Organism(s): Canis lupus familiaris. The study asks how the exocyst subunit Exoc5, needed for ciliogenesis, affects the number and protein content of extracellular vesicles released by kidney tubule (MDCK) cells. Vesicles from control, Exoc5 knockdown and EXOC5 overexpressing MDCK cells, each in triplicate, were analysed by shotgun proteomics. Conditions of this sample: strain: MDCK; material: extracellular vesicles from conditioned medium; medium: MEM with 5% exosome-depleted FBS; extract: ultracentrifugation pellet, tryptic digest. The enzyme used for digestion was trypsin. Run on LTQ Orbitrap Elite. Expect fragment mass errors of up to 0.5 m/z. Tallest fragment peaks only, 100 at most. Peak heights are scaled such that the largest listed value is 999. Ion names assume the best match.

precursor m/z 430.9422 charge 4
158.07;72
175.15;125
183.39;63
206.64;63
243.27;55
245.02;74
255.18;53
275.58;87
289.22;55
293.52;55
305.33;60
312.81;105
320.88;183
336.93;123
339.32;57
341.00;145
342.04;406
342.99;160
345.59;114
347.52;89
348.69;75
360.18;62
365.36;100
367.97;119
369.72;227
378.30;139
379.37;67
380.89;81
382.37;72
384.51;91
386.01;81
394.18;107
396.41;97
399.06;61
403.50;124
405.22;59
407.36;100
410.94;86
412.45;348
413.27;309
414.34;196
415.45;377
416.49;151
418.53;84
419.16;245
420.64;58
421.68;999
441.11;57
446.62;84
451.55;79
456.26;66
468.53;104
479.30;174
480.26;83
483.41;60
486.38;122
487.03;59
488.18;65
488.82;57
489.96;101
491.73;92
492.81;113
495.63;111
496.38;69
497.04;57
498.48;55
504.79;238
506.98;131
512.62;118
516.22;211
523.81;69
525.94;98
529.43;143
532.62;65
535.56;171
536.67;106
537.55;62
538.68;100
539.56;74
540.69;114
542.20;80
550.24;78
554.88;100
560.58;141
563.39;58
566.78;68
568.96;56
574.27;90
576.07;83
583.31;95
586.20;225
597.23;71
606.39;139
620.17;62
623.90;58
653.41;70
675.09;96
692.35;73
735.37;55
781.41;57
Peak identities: 175.15 is y(1) +R | 550.24 is y(4) +TC(+57.02)N | 419.16 is b(3) +FDR | 529.43 is b(9)^2+ | 586.20 is b(10)^2+ +N
Best hit: FDRGTLHDDNTC(+57.02)NR
Confidence: 99%
Close rivals: none
Chemical formula: C68H105N25O26S
Theoretical neutral mass: 1719.7383 Da
Bond coverage: 4 of 13
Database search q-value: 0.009
Residues the ladder does not order: F1-R3, G4-D9, T11-N13